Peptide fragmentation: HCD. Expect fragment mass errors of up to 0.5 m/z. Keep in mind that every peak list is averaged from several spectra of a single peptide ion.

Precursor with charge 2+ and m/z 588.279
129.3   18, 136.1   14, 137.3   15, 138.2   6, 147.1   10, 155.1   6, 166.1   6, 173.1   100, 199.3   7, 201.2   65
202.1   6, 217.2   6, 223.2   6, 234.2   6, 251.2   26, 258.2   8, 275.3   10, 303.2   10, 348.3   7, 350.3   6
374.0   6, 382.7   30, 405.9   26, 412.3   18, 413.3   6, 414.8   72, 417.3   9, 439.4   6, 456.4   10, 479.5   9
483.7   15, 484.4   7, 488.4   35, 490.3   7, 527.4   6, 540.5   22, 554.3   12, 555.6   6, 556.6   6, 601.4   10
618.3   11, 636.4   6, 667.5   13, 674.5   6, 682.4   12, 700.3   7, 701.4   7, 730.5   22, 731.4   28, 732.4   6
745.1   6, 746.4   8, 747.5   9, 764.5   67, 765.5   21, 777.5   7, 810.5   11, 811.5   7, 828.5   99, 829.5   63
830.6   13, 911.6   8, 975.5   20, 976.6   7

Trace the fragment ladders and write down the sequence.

The neutral mass of the precursor (m/z 588.279, 2+) is 1174.543 Da.

From a start of water plus a proton (19.018), the y ions read from the C-terminal end:
y1 147.1: +128.1 = K/Q
y2 275.3: +128.2 = K/Q
y3 412.3: +137.0 = H
y4 527.4: +115.1 = D
y5 674.5: +147.1 = a mass that would fit F, or M(+15.99)
y6 731.4: +56.9 = G
y7 828.5: +97.1 = P
y8 975.5: +147.0 = F
Step from the final y ion to the whole peptide (MH+): 200.1 = a gap that could be A + E, or C + P, or L/I + S, or T + V

The b series is read from the N-terminus and starts from a proton (1.007):
b2 201.2: +200.2 = a gap that could be A + E, or C + P, or L/I + S, or T + V
b3 348.3: +147.1 = F
b(n) 764.5: +416.2 = residues not identified by this step
Last b -> MH+ - H2O (whole peptide): 393.0 = residues not identified by this step

That gives {200.2}FPG{147.1}DH(K/Q)(K/Q); these steps do not settle the rest.

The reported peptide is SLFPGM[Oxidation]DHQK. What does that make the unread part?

Gap 200.2 -> SL (200.116)
Gap 147.1 -> M[Oxidation] (147.035)
Total: 1174.544 Da calculated, 1174.543 Da from the precursor.

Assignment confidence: 0.99
Peaks accounted for: y1 = 147.1, a2 = 173.1, b2 = 201.2, y2-NH3 = 258.2, y2 = 275.3, b3 = 348.3, y7-H2O(2+) = 405.9, y3 = 412.3, y3 iso1 = 413.3, y7(2+) = 414.8, a4 = 417.3, b5-H2O = 484.4, y8(2+) = 488.4, y4 = 527.4, y5 = 674.5, y6 = 731.4, y6 iso1 = 732.4, b7-H2O = 746.4, b7 = 764.5, b7 iso1 = 765.5, y7-H2O = 810.5, y7 = 828.5, y7 iso1 = 829.5, y8 = 975.5, y8 iso1 = 976.6